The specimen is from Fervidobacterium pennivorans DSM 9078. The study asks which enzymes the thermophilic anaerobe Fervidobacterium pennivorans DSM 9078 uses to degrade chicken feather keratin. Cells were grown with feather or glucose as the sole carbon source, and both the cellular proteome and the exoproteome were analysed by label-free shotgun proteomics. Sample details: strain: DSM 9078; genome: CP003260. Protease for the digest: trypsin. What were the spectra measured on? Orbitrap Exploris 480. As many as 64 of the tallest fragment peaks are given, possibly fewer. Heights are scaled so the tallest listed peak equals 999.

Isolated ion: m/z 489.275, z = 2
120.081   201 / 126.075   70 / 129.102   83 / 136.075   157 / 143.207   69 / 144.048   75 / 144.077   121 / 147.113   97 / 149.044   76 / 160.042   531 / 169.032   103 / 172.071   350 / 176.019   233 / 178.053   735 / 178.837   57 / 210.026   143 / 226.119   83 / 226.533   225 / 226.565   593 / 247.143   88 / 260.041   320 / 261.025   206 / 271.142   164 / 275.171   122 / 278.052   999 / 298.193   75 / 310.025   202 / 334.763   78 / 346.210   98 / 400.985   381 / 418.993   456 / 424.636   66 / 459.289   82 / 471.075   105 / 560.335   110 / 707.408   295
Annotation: 172.071: b2 | 707.408: y6 | 120.081: imm(F) | 271.142: b3 | 275.171: y2 | 144.077: a2 | 560.335: y5 | 346.210: y3 | 147.113: y1 | 129.102: y1-H2O | 459.289: y4
Best hit: NGVFTLAQK, probability 0.99
Mods: none
Molecular formula: C44H72N12O13
Calculated monoisotopic mass: 976.5342 Da
Backbone bonds with an ion: 7 of 8
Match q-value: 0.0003
From protein: Glycoside hydrolase family 13 (Ferpe_1722, H9UE35)
Location: 105-113
Species: Fervidobacterium pennivorans
Measured neutral mass: 976.535 Da
Stretches of unproven order: N1-G2